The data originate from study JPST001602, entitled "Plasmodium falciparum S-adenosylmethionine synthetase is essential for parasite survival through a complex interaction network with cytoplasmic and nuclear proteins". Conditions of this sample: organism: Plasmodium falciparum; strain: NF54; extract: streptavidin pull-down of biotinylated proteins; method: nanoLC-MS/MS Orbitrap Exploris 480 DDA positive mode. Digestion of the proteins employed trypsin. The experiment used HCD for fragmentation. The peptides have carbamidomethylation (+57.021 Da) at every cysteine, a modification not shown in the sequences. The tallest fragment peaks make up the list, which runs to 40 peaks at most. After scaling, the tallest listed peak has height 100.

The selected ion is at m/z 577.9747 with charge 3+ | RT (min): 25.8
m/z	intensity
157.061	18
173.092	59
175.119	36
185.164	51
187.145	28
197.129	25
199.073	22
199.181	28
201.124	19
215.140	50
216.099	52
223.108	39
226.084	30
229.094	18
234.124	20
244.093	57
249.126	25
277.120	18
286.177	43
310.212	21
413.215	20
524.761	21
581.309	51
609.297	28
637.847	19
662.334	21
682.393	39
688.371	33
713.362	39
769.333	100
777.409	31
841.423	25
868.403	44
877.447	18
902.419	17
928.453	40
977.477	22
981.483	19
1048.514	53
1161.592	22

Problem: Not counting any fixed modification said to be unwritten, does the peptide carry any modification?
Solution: Nope.

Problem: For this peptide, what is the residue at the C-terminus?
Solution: K, lysine.

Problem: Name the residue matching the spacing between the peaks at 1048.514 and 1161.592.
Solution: Gap: 113.078 | Match: leucine or isoleucine (L/I) | Residue mass: 113.084

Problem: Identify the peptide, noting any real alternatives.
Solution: NELTLLAAEHNIHEK
Probability: 99%

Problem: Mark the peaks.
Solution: 216.10 (a2), 226.08 (b2-H2O), 244.09 (b2), 413.22 (y3), 524.76 (y9 2+), 581.31 (y10 2+), 637.85 (y11 2+), 688.37 (y12 2+), 777.41 (y6), 977.48 (y8), 1048.51 (y9), 1161.59 (y10)

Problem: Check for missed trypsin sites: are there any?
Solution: Zero.

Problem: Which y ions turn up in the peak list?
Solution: y3, y6, y8, y9, y10, y11 and y12.